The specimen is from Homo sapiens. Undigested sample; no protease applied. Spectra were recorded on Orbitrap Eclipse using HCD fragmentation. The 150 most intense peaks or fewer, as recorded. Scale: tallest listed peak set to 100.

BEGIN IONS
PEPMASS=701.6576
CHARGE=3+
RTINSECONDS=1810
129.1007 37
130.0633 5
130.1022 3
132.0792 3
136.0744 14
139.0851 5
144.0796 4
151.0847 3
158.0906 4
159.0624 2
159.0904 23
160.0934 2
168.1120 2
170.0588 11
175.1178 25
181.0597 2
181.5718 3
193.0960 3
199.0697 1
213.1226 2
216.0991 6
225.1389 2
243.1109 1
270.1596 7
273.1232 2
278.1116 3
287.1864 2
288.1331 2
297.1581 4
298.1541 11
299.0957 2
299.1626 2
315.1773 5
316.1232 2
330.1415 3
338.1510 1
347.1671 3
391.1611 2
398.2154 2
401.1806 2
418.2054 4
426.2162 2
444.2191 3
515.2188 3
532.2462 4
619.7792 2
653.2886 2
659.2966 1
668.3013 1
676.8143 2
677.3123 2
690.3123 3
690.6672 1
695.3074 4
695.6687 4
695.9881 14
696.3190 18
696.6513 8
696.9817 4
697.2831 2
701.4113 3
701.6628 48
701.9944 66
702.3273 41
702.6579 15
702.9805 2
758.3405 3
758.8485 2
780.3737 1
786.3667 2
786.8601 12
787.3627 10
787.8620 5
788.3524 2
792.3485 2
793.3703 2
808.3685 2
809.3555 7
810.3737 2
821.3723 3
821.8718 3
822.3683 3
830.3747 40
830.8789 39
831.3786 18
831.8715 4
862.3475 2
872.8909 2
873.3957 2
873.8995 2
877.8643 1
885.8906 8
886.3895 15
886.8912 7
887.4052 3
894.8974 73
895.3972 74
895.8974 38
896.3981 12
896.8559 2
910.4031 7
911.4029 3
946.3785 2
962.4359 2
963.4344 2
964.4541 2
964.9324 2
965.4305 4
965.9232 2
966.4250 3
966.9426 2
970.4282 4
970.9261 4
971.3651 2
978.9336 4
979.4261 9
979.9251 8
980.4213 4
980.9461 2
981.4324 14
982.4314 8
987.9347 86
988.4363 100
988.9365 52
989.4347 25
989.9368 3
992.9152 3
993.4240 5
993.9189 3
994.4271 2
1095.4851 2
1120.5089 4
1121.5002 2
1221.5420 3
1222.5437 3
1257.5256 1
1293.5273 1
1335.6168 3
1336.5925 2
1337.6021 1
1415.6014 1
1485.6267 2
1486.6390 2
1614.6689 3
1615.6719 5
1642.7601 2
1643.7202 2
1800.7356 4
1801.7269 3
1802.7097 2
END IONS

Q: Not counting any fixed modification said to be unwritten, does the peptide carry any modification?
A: No, none.

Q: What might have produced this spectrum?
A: KWESGYNTRATNYNAGDR (prob. 0.99)

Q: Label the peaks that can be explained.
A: 988.44 [y(17)++ M+1], 987.93 [y(17)++], 895.40 [y(16)++ M+1], 894.90 [y(16)++], 701.99 [p+++ M+1], 988.94 [y(17)++ M+2], 701.66 [p+++], 702.33 [p+++ M+2], 830.37 [y(15)++], 830.88 [y(15)++ M+1], 895.90 [y(16)++ M+2], 175.12 [y(1)], 989.43 [y(17)++ M+3], 159.09 [imm. W], 696.32 [p-NH3+++ M+1], 831.38 [y(15)++ M+2], 702.66 [p+++ M+3], 886.39 [y(16)-NH3++], 695.99 [p-NH3+++], 136.07 [imm. Y], 981.43 [y(9)], 896.40 [y(16)++ M+3], 786.86 [y(14)++], 298.15 [b(2)-NH3], 787.36 [y(14)++ M+1], 979.43 [y(17)-NH3++], 885.89 [y(16)-H2O++], 696.65 [p-NH3+++ M+2], 979.93 [y(17)-NH3++ M+1], 982.43 [y(9) M+1], 809.36 [y(7)], 886.89 [y(16)-NH3++ M+1], 910.40 [y(8)], 216.10 [int. NT], 787.86 [y(14)++ M+2], 315.18 [b(2)], 980.42 [y(17)-NH3++ M+2], 965.43 [b(17)++ M+1], 978.93 [y(17)-H2O++], 696.98 [p-NH3+++ M+3], 695.31 [y(6)], 158.09 [y(1)-NH3], 532.25 [y(5)], 695.67 [p-H2O+++], 418.21 [y(4)], 1120.51 [y(10)-NH3], 330.14 [y(3)-NH3], 822.37 [y(15)-H2O++ M+2], 758.34 [y(13)++], 1221.54 [y(11)-NH3], 911.40 [y(8) M+1], 821.87 [y(15)-H2O++ M+1], 821.37 [y(15)-H2O++], 444.22 [b(3)], 278.11 [int. YN], 347.17 [y(3)], 1335.62 [y(12)-NH3], 515.22 [y(5)-NH3], 1222.54 [y(11)-NH3 M+1], 676.81 [y(12)++], 677.31 [y(12)++ M+1], 758.85 [y(13)++ M+1], 964.93 [b(17)++], 273.12 [y(2)-NH3], 160.09 [imm. W M+1], 401.18 [y(4)-NH3], 426.22 [b(3)-H2O], 287.19 [a(2)], 786.37 [b(13)++], 668.30 [y(12)-NH3++]

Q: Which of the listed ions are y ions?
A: y1, y3, y4, y5, y6, y7, y8, y9, y12, y13, y14, y15, y16 and y17.

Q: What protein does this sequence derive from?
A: Lysozyme C (LYZ, P61626), residues 51 to 68.

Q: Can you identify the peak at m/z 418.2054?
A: The peak at m/z 418.2054 is the ion y(4), which here means the last 4 residues (AGDR), charge 1+.

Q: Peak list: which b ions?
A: b2, b3, b13 and b17.